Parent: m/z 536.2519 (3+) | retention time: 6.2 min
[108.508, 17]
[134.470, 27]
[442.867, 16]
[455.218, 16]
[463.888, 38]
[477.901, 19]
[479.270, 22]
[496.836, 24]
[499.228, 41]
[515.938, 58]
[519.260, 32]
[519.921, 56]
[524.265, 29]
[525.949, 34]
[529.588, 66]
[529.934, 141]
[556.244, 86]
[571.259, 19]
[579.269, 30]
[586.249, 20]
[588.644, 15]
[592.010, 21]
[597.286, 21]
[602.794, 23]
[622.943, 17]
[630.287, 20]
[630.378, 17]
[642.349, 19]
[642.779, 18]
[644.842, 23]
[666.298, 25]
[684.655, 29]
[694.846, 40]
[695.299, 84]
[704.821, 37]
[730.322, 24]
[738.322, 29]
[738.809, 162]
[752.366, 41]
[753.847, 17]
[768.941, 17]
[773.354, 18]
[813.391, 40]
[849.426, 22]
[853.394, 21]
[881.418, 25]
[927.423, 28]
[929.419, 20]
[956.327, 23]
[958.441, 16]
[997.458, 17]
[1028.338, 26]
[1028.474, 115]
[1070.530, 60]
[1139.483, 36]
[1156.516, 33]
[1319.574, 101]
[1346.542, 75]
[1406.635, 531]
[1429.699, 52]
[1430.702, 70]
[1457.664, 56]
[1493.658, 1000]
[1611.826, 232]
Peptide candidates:
1. LSSYQTNKERHDE (confidence 99%)
Calculated mass: 1605.7383 Da
Precursor mass error: -2.8 ppm
Share of listed intensity explained: 56%
Cleavages seen: 8 of 12
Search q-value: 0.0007
Source protein: Cystatin-B (Cstb, Q62426)
Position in protein: 82-94
Protein's organism: Mus musculus
Peak annotations: 556.244 is y4, 813.391 is y6, 927.423 is y7, 1028.474 is y8, 1156.516 is y9, 1319.574 is y10, 1406.635 is y11, 1493.658 is y12, 579.269 is b5, 455.218 is y7-H2O²⁺, 1139.483 is y9-NH3, 695.299 is y11-NH3²⁺, 738.322 is y12-H2O²⁺, 738.809 is y12-NH3²⁺

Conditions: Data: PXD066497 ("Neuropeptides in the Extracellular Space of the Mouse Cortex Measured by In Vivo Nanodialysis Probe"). In terms of species, the sample is from Mus musculus. Neuropeptides in the extracellular space of mouse primary somatosensory cortex were sampled in vivo with a membrane-free silicon nanodialysis probe and analysed by LC-MS (DDA-PASEF discovery, PRM-PASEF targeted). Somatosensory cortex tissue extracts were analysed by DDA to build a spectral library and to compare peptides with local mRNA expression. The peptides were measured without protease digestion. MS instrument: timsTOF Pro.